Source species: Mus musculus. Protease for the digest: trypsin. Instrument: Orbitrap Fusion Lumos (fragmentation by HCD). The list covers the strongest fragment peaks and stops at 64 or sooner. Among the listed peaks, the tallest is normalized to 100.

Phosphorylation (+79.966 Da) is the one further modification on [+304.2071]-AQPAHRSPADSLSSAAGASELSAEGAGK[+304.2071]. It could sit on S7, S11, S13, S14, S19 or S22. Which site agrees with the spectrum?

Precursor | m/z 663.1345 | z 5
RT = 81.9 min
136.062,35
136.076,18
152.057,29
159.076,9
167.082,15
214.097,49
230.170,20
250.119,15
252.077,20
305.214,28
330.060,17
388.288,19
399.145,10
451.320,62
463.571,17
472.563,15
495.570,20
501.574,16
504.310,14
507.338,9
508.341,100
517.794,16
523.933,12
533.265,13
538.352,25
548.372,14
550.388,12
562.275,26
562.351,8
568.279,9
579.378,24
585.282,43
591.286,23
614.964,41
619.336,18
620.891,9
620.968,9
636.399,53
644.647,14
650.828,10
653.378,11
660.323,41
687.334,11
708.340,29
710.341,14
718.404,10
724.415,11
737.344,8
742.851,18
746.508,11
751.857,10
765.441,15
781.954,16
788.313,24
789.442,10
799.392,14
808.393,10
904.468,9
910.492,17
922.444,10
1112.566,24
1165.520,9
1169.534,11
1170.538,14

S7 is the modified position, so the peptide reads [+304.2071]-AQPAHRS[+79.9663]PADSLSSAAGASELSAEGAGK[+304.2071]. S7, not S11, is consistent with b10^3+ at 472.563, b9^2+ at 650.828 and b10^2+ at 708.340. Take b10^3+ at 472.563, b11^3+ at 501.574 and b10^2+ at 708.340: this evidence fits S7 and not S13. Agreement with b10^3+ at 472.563, b11^3+ at 501.574 and b10^2+ at 708.340 is found for S7 but not for S14.

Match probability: 0.99
Ions assigned: 451.32 (y1); 508.34 (y2); 579.38 (y3); 636.40 (y4); 765.44 (y5); 504.31 (b2); 650.83 (b9^2+); 708.34 (b10^2+); 472.56 (b10^3+); 751.86 (b11^2+); 501.57 (b11^3+); 808.39 (b12^2+); 568.28 (b13^3+); 620.97 (b15^3+); 644.65 (b16^3+); 687.33 (b18^3+); 562.35 (y3-17); 517.79 (b7-98^2+); 742.85 (b11-18^2+); 799.39 (b12-18^2+); 922.44 (b15-17^2+); 305.21 (cleaved tag)